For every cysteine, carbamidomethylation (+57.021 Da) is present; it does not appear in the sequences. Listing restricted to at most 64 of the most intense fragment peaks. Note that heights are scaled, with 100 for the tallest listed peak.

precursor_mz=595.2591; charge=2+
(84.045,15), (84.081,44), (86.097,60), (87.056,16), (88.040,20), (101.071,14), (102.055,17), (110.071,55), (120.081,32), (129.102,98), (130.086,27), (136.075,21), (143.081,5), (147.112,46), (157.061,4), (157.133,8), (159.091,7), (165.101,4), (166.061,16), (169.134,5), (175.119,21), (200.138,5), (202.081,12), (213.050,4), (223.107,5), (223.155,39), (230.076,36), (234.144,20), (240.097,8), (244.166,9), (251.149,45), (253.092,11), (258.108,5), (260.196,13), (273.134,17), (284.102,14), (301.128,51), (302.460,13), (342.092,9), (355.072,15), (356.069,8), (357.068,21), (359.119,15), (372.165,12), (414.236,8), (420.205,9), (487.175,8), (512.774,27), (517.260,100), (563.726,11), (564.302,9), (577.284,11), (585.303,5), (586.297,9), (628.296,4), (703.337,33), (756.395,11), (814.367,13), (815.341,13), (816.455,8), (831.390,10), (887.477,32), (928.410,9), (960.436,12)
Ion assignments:
147.112,y1 +K
234.144,y2 +S
420.205,y4 +GE
517.260,y5 +P
703.337,y6 +W
831.390,y7 +Q
960.436,y8 +E
230.076,b2 +ND
359.119,b3 +E
487.175,b4 +Q
129.102,y1-H2O
130.086,y1-NH3
814.367,y7-NH3
213.050,b2-NH3
342.092,b3-NH3
87.056,a1
202.081,a2
84.045,E-H2O immonium
84.081,K-NH3 immonium
88.040,D immonium
101.071,Q immonium
102.055,E immonium
159.091,W immonium
Likeliest peptide: NDEQWPGESK (99%)
Chemical formula: C50H72N14O20; Monoisotopic mass: 1188.5047 Da; Mass error: -0.9 ppm; Share of listed intensity explained: 46%; Cleavages seen: 7 of 9; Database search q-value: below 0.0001; Observed mass: 1188.504 Da; Order not fixed by the main ion series: N1-D2, G7-E8

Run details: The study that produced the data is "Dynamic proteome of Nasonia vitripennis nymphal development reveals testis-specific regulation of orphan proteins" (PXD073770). Species of origin: Nasonia vitripennis. Digested with trypsin. Run on Q Exactive HF.